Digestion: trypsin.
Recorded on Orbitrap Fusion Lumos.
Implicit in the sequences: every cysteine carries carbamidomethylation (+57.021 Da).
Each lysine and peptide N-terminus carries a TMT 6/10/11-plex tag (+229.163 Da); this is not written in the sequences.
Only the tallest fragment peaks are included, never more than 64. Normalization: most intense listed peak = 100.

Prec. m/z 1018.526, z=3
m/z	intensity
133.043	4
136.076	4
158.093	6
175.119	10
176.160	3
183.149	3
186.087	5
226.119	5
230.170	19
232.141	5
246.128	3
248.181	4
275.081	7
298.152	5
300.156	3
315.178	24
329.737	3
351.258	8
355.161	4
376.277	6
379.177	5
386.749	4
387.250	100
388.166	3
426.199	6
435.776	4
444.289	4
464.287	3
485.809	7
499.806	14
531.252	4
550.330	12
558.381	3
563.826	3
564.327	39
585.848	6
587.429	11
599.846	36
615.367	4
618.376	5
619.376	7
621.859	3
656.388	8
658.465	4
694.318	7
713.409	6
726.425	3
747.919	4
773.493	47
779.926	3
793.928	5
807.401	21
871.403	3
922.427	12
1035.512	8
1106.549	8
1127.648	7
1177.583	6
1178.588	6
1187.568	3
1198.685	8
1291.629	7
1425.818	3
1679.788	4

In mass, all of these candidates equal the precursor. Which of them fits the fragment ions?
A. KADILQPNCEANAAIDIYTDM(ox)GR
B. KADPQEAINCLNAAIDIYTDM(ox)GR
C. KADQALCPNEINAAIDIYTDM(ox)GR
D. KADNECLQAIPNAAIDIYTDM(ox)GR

Candidate B: KADPQEAINCLNAAIDIYTDM(ox)GR.

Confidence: firm, 99%
Peak annotations: immonium C(cam) = 133.043 | immonium Y = 136.076 | y1-NH3 = 158.093 | y1 = 175.119 | internal NA = 186.087 | internal PQ = 226.119 | whole tag = 230.170 | y2 = 232.141 | internal NC = 275.081 | internal AID = 300.156 | y3-CH4SO = 315.178 | b2++ = 329.737 | internal PQE = 355.161 | y3 = 379.177 | b3++ = 387.250 | internal INC = 388.166 | internal PQEA = 426.199 | b4++ = 435.776 | b5++ = 499.806 | y5-CH4SO = 531.252 | b6++ = 564.327 | b1 = 587.429 | b7++ = 599.846 | b8++ = 656.388 | b2 = 658.465 | y6-CH4SO = 694.318 | b9++ = 713.409 | b3 = 773.493 | y7-CH4SO = 807.401 | y7 = 871.403 | y8-CH4SO = 922.427 | y9-CH4SO = 1035.512 | y10-CH4SO = 1106.549 | b6 = 1127.648 | y11-CH4SO = 1177.583 | y11-CH4SO 13C = 1178.588 | b7 = 1198.685 | y12-CH4SO = 1291.629 | b9 = 1425.818